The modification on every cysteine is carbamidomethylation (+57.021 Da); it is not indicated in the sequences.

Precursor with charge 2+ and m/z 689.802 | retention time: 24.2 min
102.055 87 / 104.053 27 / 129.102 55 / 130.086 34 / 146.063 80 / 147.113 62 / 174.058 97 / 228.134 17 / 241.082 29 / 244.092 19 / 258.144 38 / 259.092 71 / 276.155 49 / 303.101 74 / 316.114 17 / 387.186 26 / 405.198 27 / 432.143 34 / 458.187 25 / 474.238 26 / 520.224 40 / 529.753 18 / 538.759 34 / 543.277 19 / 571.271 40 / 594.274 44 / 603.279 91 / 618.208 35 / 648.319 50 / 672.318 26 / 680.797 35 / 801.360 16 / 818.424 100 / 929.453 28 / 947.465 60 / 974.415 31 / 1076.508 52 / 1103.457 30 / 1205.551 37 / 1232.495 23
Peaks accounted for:
- 102.055: imm E
- 104.053: imm M
- 129.102: y1-H2O
- 130.086: y1-NH3
- 146.063: a1
- 147.113: y1
- 174.058: b1
- 241.082: int. EE-H2O
- 258.144: y2-H2O
- 259.092: int. EE
- 276.155: y2
- 303.101: b2
- 316.114: int. EEG
- 387.186: y3-H2O
- 405.198: y3
- 432.143: b3
- 474.238: y8 2+
- 520.224: y4
- 529.753: y9-H2O 2+
- 538.759: y9 2+
- 594.274: y10-H2O 2+
- 603.279: y10 2+
- 618.208: b5
- 648.319: y5
- 680.797: parent-H2O 2+
- 818.424: y7
- 929.453: y8-H2O
- 947.465: y8
- 974.415: b8
- 1076.508: y9
- 1103.457: b9
- 1205.551: y10
- 1232.495: b10
Proposed sequence: (+42.01)-MEEEGLKDEEK
Confidence in the match: 0.99
Modifications: acetylation on the N-terminus | Calculated monoisotopic mass: 1377.5970 Da | Share of listed intensity explained: 90% | Source protein: Serine/threonine-protein kinase 38 (STK38, Q15208) | Protein positions: 52-62 | Protein's organism: Homo sapiens

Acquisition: Sample species: Homo sapiens. Conditions of this sample: strain: A549; material: cells; treatment: TNF-alpha; extract: FLAG-TNF receptor complex pull-down, in-gel digestion; method: SILAC labelling; fraction: 5. Fragmentation type: HCD.